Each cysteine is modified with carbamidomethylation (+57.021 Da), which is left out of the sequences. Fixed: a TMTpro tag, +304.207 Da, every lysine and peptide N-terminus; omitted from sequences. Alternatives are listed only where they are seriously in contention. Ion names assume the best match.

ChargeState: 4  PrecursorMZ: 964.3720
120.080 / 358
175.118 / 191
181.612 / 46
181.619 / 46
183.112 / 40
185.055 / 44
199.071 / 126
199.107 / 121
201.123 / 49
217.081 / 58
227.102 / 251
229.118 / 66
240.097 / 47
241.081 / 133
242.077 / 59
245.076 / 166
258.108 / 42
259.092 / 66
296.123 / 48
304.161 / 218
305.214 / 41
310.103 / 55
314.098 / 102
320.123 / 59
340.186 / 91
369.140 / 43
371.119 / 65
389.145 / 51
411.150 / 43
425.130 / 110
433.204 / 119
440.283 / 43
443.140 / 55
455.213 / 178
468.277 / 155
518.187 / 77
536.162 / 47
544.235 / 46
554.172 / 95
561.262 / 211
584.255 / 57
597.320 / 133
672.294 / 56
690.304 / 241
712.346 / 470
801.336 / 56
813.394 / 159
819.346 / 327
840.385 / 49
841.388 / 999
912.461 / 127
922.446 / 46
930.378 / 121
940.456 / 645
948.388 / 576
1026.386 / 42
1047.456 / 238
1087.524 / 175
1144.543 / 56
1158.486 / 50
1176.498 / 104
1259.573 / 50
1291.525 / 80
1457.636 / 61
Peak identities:
120.080 → imm(F)
175.118 → y1
199.107 → EP-CO internal
201.123 → EV-CO internal
217.081 → ED-CO internal
227.102 → EP internal
229.118 → EV internal
240.097 → EQ-H2O internal
241.081 → EE-H2O internal
245.076 → ED internal
258.108 → EQ internal
259.092 → EE internal
304.161 → y2
305.214 → cleaved tag
320.123 → FGD internal
340.186 → PEL internal
433.204 → y3
440.283 → a1
455.213 → PELD internal
468.277 → b1
544.235 → y4-NH3
561.262 → y4
584.255 → PELDE internal
597.320 → b2
672.294 → y5-H2O
690.304 → y5
712.346 → b3
801.336 → y6-H2O
813.394 → a4
819.346 → y6
841.388 → b4
912.461 → a5
922.446 → b5-H2O
930.378 → y7-H2O
940.456 → b5
948.388 → y7
1047.456 → y8
1087.524 → b6
1144.543 → b7
1158.486 → y9-H2O
1176.498 → y9
1259.573 → b8
1291.525 → y10
1457.636 → b10-H3PO4
Best hit: YEDEVFGDS(ph)EPELDEES(ph)EDEVEEEQEER
ID confidence: very strong
Modifications: phosphorylation on S9 and phosphorylation on S17; Monoisotopic mass: 3853.4625 Da; Explained intensity: 86%; Bonds covered: 18 of 27; Source protein: Ras GTPase-activating protein-binding protein 2 (G3BP2, Q9UN86); Protein positions: 133-160; Taxon: Homo sapiens; Observed mass: 3853.459 Da; Order not shown by the fragments: S9-E18

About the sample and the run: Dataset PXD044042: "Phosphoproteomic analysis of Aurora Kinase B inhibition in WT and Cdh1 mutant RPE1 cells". Organism: Homo sapiens. Recorded for this sample: strain: RPE1; material: cells; tmt mix: wild type and Cdh1 mutant, barasertib and untreated. Proteins were cut into peptides with trypsin. The instrument was Orbitrap Eclipse, and the fragmentation method was HCD.